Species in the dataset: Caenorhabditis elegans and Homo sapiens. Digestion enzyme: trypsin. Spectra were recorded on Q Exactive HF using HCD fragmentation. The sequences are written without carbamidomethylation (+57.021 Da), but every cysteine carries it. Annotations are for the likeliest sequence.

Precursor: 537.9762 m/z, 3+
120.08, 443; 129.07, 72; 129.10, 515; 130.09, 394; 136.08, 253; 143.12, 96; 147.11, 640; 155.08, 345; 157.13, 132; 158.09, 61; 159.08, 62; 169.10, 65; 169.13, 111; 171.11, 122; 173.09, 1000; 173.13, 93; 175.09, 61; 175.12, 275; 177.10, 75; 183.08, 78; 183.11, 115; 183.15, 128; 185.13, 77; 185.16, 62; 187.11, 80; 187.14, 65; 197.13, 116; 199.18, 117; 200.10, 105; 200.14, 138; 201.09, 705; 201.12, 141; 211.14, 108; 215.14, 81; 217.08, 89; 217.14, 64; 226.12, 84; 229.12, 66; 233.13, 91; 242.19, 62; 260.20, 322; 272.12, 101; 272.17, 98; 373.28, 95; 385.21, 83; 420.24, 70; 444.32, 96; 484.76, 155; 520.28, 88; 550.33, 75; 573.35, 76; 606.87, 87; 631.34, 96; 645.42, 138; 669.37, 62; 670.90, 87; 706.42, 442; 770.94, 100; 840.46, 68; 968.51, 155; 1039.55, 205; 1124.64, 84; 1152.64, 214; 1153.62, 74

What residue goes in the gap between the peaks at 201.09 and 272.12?
The distance between the peaks is 71.03, which fits the residue mass of alanine (A), 71.04.

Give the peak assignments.
147.11 (y1+ +K), 260.20 (y2+ +I), 373.28 (y3+ +L), 187.14 (y3++), 444.32 (y4+ +A), 550.33 (y10++), 606.87 (y11++ +I), 670.90 (y12++ +Q), 706.42 (y13++ +A), 770.94 (y14++ +E), 201.09 (b2+ +AE), 272.12 (b3+ +A), 669.37 (b6+ +QIR), 968.51 (b9+ +AEV), 484.76 (b9++), 1039.55 (b10+ +A), 520.28 (b10++), 129.10 (y1-H2O+), 130.09 (y1-NH3+), 242.19 (y2-H2O+), 183.08 (b2-H2O+), 173.09 (a2+), 143.12 (int(VA-CO)), 157.13 (int(AL-CO)), 171.11 (int(VA)), 185.13 (int(AL)), 200.10 (int(AQ)), 229.12 (int(EV)), 385.21 (int(AEAL))

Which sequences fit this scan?
AEAQIRAEVAEALIK (confidence 0.99)

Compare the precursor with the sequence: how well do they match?
Using the theoretical m/z of 537.9737, one obtains an error of +4.7 ppm.

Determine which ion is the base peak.
The peak at m/z 173.09 belongs to a2+, i.e. the first 2 residues (AE), charge 1+, minus CO.

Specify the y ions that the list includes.
y1, y2, y3, y4, y10, y11, y12, y13 and y14.